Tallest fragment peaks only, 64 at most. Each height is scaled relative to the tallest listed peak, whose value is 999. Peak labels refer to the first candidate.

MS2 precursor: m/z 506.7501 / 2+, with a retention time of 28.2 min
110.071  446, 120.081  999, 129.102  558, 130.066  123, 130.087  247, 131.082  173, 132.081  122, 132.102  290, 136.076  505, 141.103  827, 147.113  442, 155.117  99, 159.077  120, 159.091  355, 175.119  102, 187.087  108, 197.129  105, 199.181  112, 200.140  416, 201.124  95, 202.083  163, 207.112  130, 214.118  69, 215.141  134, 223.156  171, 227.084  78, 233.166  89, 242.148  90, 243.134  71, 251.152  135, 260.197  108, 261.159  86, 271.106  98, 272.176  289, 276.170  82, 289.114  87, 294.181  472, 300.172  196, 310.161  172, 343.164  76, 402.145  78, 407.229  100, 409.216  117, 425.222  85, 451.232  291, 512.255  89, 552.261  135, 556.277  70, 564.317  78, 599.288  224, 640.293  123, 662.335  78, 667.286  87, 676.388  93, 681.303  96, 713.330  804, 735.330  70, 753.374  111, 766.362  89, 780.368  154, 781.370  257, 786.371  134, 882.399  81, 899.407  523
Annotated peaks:
147.113 → y1
294.181 → y2
425.222 → y3
512.255 → y4
599.288 → y5
713.330 → y6
899.407 → y7
300.172 → b2
129.102 → y1-18
130.087 → y1-17
276.170 → y2-18
272.176 → a2
271.106 → internal NSS-18
289.114 → internal NSS
120.081 → F immonium
159.091 → W immonium
Best match: IWNSSMFK 0.99
Molecular formula: C47H69N11O12S | Mass error: +0.8 ppm | Share of listed intensity explained: 43% | Backbone bonds with an ion: 7 of 7

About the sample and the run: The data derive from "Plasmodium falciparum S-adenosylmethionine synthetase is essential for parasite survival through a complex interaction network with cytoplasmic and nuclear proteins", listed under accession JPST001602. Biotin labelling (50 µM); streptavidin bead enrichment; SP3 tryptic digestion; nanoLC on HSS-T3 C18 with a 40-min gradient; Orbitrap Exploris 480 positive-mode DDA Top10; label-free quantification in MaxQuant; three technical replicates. Conditions of this sample: organism: Plasmodium falciparum; strain: NF54; extract: streptavidin pull-down of biotinylated proteins; method: nanoLC-MS/MS Orbitrap Exploris 480 DDA positive mode. Peptides were generated by digestion with trypsin. Fragmented by HCD.